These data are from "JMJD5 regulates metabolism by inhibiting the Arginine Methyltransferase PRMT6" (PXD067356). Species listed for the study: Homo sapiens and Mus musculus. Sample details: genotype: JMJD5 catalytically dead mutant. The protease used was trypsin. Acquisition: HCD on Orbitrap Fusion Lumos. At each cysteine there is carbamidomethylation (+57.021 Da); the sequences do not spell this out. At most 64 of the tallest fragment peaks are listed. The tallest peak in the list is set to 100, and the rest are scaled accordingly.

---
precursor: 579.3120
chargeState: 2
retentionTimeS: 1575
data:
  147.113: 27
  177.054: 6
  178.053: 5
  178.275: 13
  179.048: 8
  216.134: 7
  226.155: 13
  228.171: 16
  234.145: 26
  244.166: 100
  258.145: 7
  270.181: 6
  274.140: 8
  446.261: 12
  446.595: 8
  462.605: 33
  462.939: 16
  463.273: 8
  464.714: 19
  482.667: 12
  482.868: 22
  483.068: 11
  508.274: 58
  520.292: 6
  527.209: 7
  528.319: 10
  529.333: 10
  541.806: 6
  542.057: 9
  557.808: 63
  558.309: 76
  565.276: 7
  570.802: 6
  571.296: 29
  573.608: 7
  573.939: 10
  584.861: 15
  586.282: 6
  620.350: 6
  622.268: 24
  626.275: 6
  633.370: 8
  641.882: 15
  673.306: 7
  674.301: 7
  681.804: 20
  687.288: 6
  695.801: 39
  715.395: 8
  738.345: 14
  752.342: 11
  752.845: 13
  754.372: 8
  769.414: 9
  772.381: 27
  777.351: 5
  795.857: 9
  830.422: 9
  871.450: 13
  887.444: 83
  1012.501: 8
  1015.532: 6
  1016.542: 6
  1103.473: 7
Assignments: {"147.113": "y1", "244.166": "y2", "529.333": "y5", "715.395": "y7", "830.422": "y8", "887.444": "y9", "1015.532": "y10", "508.274": "y10^2", "226.155": "y2-H2O", "570.802": "precursor-NH3^2", "1016.542": "y10+i"}
Putative IDs:
  [Carbamyl]-VKGDADVSVPK (prob. 0.90)
Elemental formula: C49H84N14O18; Error: +0.6 ppm; Cleavages seen: 7 of 10; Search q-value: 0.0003; Protein: Neuroblast differentiation-associated protein AHNAK (AHNAK, Q09666); Species: Homo sapiens; Observed mass: 1156.609 Da